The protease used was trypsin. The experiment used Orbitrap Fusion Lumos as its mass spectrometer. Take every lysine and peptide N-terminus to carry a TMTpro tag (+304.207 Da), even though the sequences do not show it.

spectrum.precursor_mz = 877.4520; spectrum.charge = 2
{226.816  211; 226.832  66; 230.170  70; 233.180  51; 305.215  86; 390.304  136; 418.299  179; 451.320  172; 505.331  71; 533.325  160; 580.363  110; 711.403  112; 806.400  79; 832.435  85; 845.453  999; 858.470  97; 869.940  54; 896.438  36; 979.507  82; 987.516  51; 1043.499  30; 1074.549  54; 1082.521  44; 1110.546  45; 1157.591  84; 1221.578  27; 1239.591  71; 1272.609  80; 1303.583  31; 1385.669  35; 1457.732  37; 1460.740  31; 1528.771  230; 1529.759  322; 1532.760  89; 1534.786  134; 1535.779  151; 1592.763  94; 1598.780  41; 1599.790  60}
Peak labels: 305.215 is cleaved tag, 390.304 is a1, 418.299 is b1, 451.320 is y1, 505.331 is a2, 533.325 is b2, 580.363 is y2, 711.403 is y3, 832.435 is b5-CH4SO, 845.453 is parent-CH4SO++, 858.470 is y4, 896.438 is b5, 979.507 is b6-CH4SO, 987.516 is y5, 1043.499 is b6, 1074.549 is y6, 1110.546 is b7-CH4SO, 1157.591 is y7-CH4SO, 1221.578 is y7, 1239.591 is b8-CH4SO, 1272.609 is y8-CH4SO, 1303.583 is b8
Candidates:
1. IDM(+15.99)SEFMEK: very strong
Modified residues: oxidation on M3; Calculated monoisotopic mass: 1752.8923 Da; Precursor error: -1.6 ppm; Matched intensity: 61%; Backbone bonds with an ion: 8 of 8; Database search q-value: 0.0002; Order not shown by the fragments: none